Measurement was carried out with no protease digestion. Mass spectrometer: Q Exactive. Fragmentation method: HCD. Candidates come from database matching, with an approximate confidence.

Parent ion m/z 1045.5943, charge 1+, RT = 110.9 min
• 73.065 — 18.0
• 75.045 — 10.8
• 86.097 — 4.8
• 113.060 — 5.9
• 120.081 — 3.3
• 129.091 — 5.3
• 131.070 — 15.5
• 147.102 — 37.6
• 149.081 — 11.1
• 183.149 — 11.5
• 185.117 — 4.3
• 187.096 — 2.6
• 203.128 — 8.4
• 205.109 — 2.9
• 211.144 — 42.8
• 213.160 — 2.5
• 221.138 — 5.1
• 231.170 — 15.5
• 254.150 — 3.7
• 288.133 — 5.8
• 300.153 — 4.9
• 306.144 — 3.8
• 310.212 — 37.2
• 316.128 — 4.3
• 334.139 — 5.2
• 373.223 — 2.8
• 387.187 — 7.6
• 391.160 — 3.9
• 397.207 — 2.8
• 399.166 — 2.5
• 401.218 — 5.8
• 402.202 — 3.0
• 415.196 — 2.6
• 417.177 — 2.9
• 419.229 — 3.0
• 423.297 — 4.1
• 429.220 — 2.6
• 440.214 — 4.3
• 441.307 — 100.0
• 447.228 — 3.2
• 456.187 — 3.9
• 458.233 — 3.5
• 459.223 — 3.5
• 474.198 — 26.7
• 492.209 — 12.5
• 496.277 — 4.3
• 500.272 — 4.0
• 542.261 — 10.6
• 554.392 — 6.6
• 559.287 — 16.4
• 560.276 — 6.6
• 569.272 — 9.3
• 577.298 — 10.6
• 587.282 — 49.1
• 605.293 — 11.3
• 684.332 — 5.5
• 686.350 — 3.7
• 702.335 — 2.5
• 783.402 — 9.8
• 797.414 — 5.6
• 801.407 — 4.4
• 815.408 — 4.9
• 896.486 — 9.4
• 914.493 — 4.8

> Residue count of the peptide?
A total of 10 residues.

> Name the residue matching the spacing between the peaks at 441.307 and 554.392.
The spacing of 113.085 matches leucine or isoleucine (L/I), whose residue mass is 113.084.

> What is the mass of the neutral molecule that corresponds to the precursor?
Mass (neutral) 1044.587 Da, computed as (m/z − 1.00728) × 1.

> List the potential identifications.
GEFGTIPLVL [99%]

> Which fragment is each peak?
86.097 L/I immonium, 120.081 F immonium, 183.149 internal IP-28, 211.144 internal IP, 213.160 y2-18, 231.170 y2, 306.144 a3, 310.212 internal PLV, 334.139 b3, 391.160 b4, 419.229 internal FGTI, 423.297 y4-18, 441.307 y4, 474.198 b5-18, 492.209 b5, 554.392 y5, 577.298 a6, 587.282 b6-18, 605.293 b6, 684.332 b7-18, 797.414 b8-18, 896.486 b9-18, 914.493 b9

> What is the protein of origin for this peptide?
CCR4-NOT transcription complex subunit 6 (CNOT6, Q9ULM6), residues 400 to 409.